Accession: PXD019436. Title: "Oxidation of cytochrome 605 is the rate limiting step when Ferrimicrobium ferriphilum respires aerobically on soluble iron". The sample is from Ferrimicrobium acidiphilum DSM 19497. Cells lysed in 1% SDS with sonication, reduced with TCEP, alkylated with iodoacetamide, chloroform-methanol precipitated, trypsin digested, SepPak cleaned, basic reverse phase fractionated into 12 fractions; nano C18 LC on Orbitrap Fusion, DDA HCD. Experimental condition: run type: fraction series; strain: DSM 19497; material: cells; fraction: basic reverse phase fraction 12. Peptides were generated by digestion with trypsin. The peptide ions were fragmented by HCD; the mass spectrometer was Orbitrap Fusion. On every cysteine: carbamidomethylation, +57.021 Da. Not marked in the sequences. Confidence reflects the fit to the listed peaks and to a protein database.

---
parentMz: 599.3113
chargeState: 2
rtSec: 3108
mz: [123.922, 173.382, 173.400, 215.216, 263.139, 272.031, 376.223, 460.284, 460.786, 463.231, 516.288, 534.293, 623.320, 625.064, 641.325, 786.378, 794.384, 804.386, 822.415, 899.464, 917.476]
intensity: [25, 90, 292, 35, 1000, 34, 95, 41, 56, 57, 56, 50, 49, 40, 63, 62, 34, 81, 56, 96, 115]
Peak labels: 263.14: y2; 376.22: y3; 641.33: b8-H2O; 804.39: b9-H2O; 822.42: b9; 917.48: b10-H2O
ID: GGTSVGTVYLPF, probability 0.60
Precursor neutral mass: 1196.608 Da